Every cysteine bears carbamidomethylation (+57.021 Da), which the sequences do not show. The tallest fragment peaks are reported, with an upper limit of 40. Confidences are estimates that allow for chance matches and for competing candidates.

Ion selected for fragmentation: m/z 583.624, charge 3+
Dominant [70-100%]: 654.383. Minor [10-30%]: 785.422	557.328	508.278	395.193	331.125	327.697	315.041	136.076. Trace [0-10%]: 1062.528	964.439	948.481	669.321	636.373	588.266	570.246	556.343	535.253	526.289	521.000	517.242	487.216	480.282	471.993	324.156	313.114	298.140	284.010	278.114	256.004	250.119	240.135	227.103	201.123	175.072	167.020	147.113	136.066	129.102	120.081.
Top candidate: DSQVGTVNYMPPEAIK
Reliability: 99%
Alternatives: n/a
Molecular formula: C76H121N19O26S; Bond coverage: 9 of 15; Protein: Dual specificity protein kinase TTK (TTK, P33981); Residues: 681-696; Precursor neutral mass: 1747.850 Da; Residues the ladder does not order: D1-Q3, V4-G5, P12-I15
Annotated peaks:
129.102 → y1-H2O
136.076 → immonium Y
147.113 → y1
175.072 → a2
201.123 → int(TV)
227.103 → int(PE)
250.119 → int(NY-CO)
278.114 → int(NY)
298.140 → int(PEA)
313.114 → b3-H2O
324.156 → int(PPE)
327.697 → y6++
331.125 → b3
395.193 → int(PPEA)
487.216 → b5
508.278 → int(PPEAI)
557.328 → y5
570.246 → b6-H2O
588.266 → b6
636.373 → y6-H2O
654.383 → y6
669.321 → b7-H2O
785.422 → y7
948.481 → y8
964.439 → b9
1062.528 → y9

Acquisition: Organism of origin: Homo sapiens. Peptides were generated by digestion with trypsin. Peptide fragmentation: HCD.